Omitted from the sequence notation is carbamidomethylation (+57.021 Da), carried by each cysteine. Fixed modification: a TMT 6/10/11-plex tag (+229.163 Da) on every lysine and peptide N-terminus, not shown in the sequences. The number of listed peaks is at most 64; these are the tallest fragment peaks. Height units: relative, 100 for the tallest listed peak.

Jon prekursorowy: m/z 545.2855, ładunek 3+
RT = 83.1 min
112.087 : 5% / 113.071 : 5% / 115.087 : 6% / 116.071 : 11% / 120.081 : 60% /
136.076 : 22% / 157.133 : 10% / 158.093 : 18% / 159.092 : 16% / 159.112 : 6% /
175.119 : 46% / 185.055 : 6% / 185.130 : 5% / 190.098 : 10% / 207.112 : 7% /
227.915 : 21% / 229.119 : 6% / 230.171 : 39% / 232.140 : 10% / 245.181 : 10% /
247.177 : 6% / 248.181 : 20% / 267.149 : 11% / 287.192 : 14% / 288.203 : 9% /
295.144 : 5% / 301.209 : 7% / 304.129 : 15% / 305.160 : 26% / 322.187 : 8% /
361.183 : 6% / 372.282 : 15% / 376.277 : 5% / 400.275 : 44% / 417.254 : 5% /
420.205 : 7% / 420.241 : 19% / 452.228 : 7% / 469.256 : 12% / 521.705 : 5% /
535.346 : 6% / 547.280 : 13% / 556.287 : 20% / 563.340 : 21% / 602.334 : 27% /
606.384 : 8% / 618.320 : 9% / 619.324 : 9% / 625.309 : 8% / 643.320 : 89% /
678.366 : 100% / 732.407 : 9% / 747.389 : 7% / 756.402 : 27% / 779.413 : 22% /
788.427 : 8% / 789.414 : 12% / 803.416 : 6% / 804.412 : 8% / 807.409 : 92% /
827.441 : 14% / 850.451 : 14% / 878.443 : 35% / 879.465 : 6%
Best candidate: GIYDEAISSFFR [0.99]
Modified residues: only the fixed ones | Calculated monoisotopic mass: 1632.8351 Da | Explained intensity: 70% | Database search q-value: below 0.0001
Identified fragments:
112.087 : 5% (immonium R-NH3) / 113.071 : 5% (n/a) / 115.087 : 6% (n/a) / 116.071 : 11% (n/a) / 120.081 : 60% (immonium F) /
136.076 : 22% (immonium Y) / 157.133 : 10% (AI-CO internal) / 158.093 : 18% (y1-NH3) / 159.092 : 16% (n/a) / 159.112 : 6% (n/a) /
175.119 : 46% (y1) / 185.055 : 6% (n/a) / 185.130 : 5% (AI internal) / 190.098 : 10% (n/a) / 207.112 : 7% (n/a) /
227.915 : 21% (n/a) / 229.119 : 6% (n/a) / 230.171 : 39% (whole tag) / 232.140 : 10% (n/a) / 245.181 : 10% (n/a) /
247.177 : 6% (n/a) / 248.181 : 20% (n/a) / 267.149 : 11% (FF-CO internal) / 287.192 : 14% (b1) / 288.203 : 9% (n/a) /
295.144 : 5% (FF internal) / 301.209 : 7% (n/a) / 304.129 : 15% (n/a) / 305.160 : 26% (y2-NH3) / 322.187 : 8% (y2) /
361.183 : 6% (n/a) / 372.282 : 15% (a2) / 376.277 : 5% (n/a) / 400.275 : 44% (b2) / 417.254 : 5% (n/a) /
420.205 : 7% (n/a) / 420.241 : 19% (n/a) / 452.228 : 7% (y3-NH3) / 469.256 : 12% (y3) / 521.705 : 5% (n/a) /
535.346 : 6% (a3) / 547.280 : 13% (n/a) / 556.287 : 20% (y4) / 563.340 : 21% (b3) / 602.334 : 27% (n/a) /
606.384 : 8% (n/a) / 618.320 : 9% (n/a) / 619.324 : 9% (n/a) / 625.309 : 8% (y5-H2O) / 643.320 : 89% (y5) /
678.366 : 100% (b4) / 732.407 : 9% (n/a) / 747.389 : 7% (n/a) / 756.402 : 27% (y6) / 779.413 : 22% (a5) /
788.427 : 8% (n/a) / 789.414 : 12% (n/a) / 803.416 : 6% (n/a) / 804.412 : 8% (n/a) / 807.409 : 92% (b5) /
827.441 : 14% (y7) / 850.451 : 14% (a6) / 878.443 : 35% (b6) / 879.465 : 6% (n/a)

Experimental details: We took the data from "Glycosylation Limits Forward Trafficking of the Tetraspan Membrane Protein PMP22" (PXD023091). Material from Homo sapiens was analysed. The study asks how N-glycosylation and ER quality control factors limit plasma membrane trafficking of PMP22 and its Charcot-Marie-Tooth disease variants. Myc-tagged wild type, glycosylation-deficient N41Q and unstable L16P PMP22 were expressed in HEK293 cells and co-immunoprecipitated with anti-myc beads; interacting proteins were quantified by TMT 6-plex against mock (untagged) controls. The sample: strain: HEK293; material: cell lysate; treatment: anti-myc co-immunoprecipitation (PMP22 bait); extract: anti-myc immunoprecipitate; method: TMT 6-plex, MudPIT LC-MS/MS. The protein sample was treated with trypsin for digestion. Fragmented using HCD.